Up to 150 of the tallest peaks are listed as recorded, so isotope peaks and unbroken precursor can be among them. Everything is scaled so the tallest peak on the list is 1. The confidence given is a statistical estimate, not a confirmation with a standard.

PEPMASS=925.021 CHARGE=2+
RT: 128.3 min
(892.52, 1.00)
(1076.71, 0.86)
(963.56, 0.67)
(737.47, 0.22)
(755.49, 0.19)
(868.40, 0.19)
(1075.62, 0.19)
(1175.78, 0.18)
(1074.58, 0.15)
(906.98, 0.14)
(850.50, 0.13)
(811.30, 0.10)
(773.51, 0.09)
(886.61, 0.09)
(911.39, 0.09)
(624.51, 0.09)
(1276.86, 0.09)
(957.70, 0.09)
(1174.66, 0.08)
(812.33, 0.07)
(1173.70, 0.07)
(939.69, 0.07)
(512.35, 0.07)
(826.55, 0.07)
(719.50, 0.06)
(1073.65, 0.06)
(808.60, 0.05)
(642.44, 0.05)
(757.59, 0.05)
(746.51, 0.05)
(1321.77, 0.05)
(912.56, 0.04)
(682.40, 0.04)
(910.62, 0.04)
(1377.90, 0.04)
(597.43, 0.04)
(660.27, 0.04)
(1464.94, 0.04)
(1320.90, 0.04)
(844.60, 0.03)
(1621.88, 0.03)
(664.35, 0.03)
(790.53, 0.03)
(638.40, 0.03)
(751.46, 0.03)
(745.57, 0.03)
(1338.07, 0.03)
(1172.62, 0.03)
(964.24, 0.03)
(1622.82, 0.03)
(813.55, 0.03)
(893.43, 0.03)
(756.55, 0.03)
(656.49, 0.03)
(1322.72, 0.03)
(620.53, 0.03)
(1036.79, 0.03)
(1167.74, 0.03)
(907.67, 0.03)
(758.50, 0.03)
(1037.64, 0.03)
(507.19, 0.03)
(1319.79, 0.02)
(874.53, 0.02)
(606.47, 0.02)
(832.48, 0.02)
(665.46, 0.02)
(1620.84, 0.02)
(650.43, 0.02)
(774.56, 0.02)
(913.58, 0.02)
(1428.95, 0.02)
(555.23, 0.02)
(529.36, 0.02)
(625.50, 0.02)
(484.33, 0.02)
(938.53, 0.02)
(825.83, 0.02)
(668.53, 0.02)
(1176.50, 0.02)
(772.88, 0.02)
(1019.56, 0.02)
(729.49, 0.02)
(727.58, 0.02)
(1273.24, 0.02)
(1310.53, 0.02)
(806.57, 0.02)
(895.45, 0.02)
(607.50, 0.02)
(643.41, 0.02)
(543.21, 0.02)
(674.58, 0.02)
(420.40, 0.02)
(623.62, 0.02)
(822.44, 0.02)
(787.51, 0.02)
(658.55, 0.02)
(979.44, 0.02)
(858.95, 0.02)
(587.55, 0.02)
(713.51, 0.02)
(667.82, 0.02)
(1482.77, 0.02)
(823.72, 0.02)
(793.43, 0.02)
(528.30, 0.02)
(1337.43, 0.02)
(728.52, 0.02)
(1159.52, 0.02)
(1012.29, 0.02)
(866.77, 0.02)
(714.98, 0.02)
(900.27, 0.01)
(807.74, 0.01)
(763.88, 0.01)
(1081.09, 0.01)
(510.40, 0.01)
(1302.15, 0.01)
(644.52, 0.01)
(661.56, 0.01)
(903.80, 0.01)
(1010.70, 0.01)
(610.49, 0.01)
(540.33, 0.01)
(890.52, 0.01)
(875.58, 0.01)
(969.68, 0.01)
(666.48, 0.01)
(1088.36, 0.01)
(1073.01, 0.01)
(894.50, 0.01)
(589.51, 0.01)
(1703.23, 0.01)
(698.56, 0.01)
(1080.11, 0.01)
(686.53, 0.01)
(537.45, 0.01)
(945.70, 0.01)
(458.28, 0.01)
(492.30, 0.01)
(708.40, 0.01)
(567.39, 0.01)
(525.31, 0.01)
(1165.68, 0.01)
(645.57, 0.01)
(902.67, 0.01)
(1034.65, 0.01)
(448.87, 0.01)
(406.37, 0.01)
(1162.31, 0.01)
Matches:
1) ISALSTTVLAPLGIYSDK (prob. 99%)
PTMs: none
Matched intensity: 51%
Backbone bonds with an ion: 10 of 17
Organism: Staphylococcus aureus
Stretches of unproven order: S2-L4, P11-L12, G13-I14, Y15-K18
Peak labels:
  512.35 y4
  682.40 y6 +GI
  892.52 y8 +PL
  963.56 y9 +A
  1076.71 y10 +L
  1175.78 y11 +V
  1276.86 y12 +T
  1377.90 y13 +T
  1464.94 y14 +S
  868.40 y17^2 +SAL
  773.51 b8
  886.61 b9 +L
  957.70 b10 +A
  1167.74 b12 +PL
  664.35 y6-H2O
  874.53 y8-H2O
  656.49 b7-H2O
  755.49 b8-H2O
  939.69 b10-H2O
  1036.79 b11-H2O
  745.57 a8
  774.56 b8+i
  893.43 y8+i

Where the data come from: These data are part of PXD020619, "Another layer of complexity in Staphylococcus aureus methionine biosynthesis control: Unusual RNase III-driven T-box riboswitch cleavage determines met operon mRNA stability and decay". The analysed material came from Staphylococcus aureus subsp. aureus str. Newman. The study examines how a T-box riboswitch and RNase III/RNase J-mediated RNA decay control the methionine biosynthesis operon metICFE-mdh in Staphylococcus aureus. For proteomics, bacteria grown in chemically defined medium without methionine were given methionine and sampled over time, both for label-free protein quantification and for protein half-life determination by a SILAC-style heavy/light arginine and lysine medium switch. Cleaved with trypsin. Fragmentation used: CID. The fragment scans are low resolution (about ±0.5 m/z).